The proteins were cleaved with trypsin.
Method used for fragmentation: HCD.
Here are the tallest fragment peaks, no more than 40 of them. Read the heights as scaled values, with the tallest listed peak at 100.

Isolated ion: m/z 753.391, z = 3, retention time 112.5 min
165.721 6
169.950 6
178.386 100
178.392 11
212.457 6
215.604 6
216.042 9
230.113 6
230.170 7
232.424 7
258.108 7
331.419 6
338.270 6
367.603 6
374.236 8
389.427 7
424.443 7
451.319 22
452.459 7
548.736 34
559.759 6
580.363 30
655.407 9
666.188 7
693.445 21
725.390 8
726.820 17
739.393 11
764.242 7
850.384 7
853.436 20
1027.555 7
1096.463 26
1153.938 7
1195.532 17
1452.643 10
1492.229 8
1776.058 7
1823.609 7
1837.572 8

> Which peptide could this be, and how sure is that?
[TMTpro]-TFGENY[Phospho]VQELLEK[TMTpro] - 99%

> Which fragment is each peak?
216.042 [immonium Y(ph)], 451.319 [y1], 580.363 [y2], 693.445 [y3], 739.393 [b4], 853.436 [b5], 1096.463 [b6], 1195.532 [b7], 1452.643 [b9]